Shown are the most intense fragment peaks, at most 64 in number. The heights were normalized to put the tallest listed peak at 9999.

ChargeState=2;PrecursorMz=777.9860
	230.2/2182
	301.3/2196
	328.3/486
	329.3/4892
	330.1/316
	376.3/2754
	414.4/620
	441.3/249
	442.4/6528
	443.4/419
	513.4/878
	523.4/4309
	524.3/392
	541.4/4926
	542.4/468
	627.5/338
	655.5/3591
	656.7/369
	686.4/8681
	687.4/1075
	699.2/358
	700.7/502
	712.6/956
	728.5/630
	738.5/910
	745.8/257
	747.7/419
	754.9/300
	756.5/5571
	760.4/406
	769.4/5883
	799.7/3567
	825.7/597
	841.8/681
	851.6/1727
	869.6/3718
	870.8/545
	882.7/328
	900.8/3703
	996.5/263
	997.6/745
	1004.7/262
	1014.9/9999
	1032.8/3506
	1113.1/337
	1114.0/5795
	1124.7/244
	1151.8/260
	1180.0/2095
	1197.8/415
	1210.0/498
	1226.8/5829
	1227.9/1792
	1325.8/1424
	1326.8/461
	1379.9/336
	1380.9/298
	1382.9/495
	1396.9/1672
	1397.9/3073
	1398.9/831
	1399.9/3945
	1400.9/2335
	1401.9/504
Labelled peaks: y1 376.3, y2 523.4, y3 686.4, y4 799.7, y5 900.8, y6 1014.9, y7 1114.0, y8 1226.8, b1 329.3, b2 442.4, b3 541.4, b4 655.5, b5 756.5, b6 869.6, b7 1032.8, b8 1180.0, y5-H2O 882.7, y6-H2O 996.5, y6-NH3 997.6, b5-H2O 738.5, b6-H2O 851.6, a1 301.3, a2 414.4, a3 513.4, a4 627.5, a5 728.5, a7 1004.7, a8 1151.8, parent-H2O^2 769.4, b2 iso1 443.4, y2 iso1 524.3, b3 iso1 542.4, y3 iso1 687.4, b6 iso1 870.8, y8 iso1 1227.9
Top hit: [TMT6plex]-VLVNTIYFK[TMT6plex] (confidence 0.99)
Modified residues: a TMT 6/10/11-plex tag on the N-terminus and a TMT 6/10/11-plex tag on K9; Theoretical neutral mass: 1553.9587 Da; Mass error: -0.8 ppm; Bonds covered: 8 of 8; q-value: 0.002; Precursor neutral mass: 1553.957 Da; Termini: one end was not made by the enzyme

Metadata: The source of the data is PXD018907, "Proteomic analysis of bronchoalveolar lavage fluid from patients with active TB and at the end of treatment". The sample material stems from Homo sapiens. Sample details: material: bronchoalveolar lavage fluid supernatant; mixed groups: active TB pretreatment and end of treatment in one TMT set; extract: albumin and IgG depleted, C18 StageTip fractionated peptides; fraction: fraction 9. Proteolysis was carried out with trypsin. Precursors were fragmented using CID; instrument: Orbitrap Fusion Lumos. The fragment scans are low resolution (about ±0.5 m/z).